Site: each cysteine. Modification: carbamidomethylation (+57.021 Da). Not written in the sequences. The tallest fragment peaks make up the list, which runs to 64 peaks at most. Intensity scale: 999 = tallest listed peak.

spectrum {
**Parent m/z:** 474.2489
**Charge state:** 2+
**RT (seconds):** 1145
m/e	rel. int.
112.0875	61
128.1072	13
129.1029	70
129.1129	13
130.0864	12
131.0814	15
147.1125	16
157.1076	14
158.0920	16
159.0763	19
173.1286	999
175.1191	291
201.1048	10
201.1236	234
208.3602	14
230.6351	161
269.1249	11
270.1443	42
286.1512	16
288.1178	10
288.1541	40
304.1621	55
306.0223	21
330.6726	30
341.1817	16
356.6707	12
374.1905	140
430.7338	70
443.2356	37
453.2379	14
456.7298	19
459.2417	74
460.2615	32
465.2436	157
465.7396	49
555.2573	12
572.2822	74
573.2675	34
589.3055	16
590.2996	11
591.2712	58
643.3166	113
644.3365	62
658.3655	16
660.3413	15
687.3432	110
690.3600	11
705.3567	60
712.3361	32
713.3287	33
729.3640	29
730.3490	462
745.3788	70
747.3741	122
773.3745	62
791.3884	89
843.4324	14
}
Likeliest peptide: SLSAERER - very high
Mods: none
Formula: C37H66N14O15
Calculated mass: 946.4832 Da
Share of listed intensity explained: 79%
Cleavages seen: 7 of 7
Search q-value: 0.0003
Organism: Homo sapiens
Labelled peaks:
112.0875 → imm. R-NH3
129.1129 → imm. R
131.0814 → int(SA-CO)
157.1076 → y1-H2O
158.0920 → y1-NH3
159.0763 → int(SA)
173.1286 → a2
175.1191 → y1
201.1236 → b2
270.1443 → b3-H2O
286.1512 → y2-H2O
288.1178 → int(SAE)
288.1541 → b3
304.1621 → y2
330.6726 → y5++
341.1817 → b4-H2O
374.1905 → y6++
430.7338 → y7++
443.2356 → y3-NH3
460.2615 → y3
465.2436 → parent-H2O++
465.7396 → parent-NH3++
572.2822 → y4-NH3
589.3055 → y4
643.3166 → y5-NH3
644.3365 → b6
660.3413 → y5
729.3640 → y6-H2O
730.3490 → y6-NH3
745.3788 → a7
747.3741 → y6
773.3745 → b7
843.4324 → y7-NH3

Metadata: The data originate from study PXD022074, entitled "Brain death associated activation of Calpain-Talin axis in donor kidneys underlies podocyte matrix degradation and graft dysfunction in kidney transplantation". Material from Homo sapiens was analysed. Sample conditions: run type: fraction series; material: kidney cortex biopsy, pooled; fraction: gel slice 03. Digestion enzyme: trypsin. The instrument was Q Exactive HF.